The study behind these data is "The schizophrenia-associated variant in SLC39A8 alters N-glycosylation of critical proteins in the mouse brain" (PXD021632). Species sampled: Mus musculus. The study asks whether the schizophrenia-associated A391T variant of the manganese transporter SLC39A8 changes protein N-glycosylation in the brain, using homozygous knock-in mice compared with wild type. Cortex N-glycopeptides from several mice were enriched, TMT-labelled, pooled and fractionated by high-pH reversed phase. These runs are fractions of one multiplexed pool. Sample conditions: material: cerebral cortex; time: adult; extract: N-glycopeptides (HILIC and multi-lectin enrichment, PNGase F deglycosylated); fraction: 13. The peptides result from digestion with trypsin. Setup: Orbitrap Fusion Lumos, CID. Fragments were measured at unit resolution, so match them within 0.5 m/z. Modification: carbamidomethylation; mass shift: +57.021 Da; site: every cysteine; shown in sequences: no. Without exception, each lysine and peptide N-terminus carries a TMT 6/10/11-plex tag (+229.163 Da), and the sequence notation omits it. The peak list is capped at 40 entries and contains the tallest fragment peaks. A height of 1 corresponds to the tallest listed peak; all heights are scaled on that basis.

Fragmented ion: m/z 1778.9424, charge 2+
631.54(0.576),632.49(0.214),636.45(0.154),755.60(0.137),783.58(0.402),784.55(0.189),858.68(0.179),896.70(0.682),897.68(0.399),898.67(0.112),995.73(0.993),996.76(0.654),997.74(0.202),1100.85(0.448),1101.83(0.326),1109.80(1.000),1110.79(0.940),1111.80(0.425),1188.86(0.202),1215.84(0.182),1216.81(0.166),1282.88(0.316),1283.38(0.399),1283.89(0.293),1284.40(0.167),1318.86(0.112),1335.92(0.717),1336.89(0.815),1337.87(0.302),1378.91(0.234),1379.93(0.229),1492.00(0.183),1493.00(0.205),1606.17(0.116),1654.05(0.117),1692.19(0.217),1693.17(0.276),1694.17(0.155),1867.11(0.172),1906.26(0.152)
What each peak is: 631.54: y4, 632.49: y4 isotope, 636.45: b4, 755.60: a5, 783.58: b5, 784.55: b5 isotope, 858.68: y6, 896.70: b6, 897.68: b6 isotope, 995.73: b7, 996.76: b7 isotope, 1100.85: y8, 1101.83: y8 isotope, 1109.80: b8, 1188.86: b9-H2O, 1215.84: y9, 1216.81: y9 isotope, 1318.86: b10-NH3, 1335.92: b10, 1378.91: y10, 1379.93: y10 isotope, 1492.00: y11, 1493.00: y11 isotope, 1606.17: y27-H2O^2, 1692.19: y13, 1693.17: y13 isotope
Interpretation: VYGSFLVNPEPGYNVSLLYDLENLPASK - 90%
Modifications: only the fixed ones
Calculated monoisotopic mass: 3555.8907 Da
Precursor mass error: -5.7 ppm
Bonds covered: 13 of 27
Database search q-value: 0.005
Precursor neutral mass: 3555.870 Da
Stretches of unproven order: V1-S4, P9-E10, P11-V15, S16-L17, L21-E22, N23-L24, P25-K28